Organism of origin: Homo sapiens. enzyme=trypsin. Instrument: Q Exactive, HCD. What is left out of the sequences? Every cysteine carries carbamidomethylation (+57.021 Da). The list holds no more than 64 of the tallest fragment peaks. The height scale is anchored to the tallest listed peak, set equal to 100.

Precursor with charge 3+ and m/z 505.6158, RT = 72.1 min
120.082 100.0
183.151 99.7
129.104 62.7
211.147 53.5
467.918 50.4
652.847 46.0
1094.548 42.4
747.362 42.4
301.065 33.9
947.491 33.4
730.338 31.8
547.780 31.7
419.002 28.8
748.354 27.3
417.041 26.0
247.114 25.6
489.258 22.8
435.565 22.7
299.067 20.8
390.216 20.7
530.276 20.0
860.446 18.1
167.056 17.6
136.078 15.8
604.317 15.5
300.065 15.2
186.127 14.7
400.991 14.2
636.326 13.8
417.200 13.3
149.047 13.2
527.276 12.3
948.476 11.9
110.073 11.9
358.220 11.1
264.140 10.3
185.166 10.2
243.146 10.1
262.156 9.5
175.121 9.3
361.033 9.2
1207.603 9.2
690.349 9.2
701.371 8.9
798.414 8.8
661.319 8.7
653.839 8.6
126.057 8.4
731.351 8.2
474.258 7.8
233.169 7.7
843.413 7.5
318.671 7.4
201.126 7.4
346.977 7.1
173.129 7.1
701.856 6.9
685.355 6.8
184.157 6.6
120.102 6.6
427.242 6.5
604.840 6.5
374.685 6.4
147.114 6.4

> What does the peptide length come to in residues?
13 residues.

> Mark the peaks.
{"120.08": "immonium F", "183.15": "a2", "211.15": "b2", "467.92": "y12+++", "652.85": "y11++", "1094.55": "y9", "747.36": "y6", "947.49": "y8", "730.34": "y6-NH3", "547.78": "y9++", "435.57": "y11+++", "390.22": "y3", "860.45": "y7", "136.08": "immonium Y", "604.32": "y10++", "527.28": "y4", "110.07": "immonium H", "264.14": "y4++", "262.16": "y2", "175.12": "y1", "690.35": "y5", "701.37": "y12++", "843.41": "y7-NH3", "201.13": "SL internal", "173.13": "SL-CO internal", "184.16": "a2 iso1"}

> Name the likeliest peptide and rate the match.
LPPLFSLGYHQSR - 99%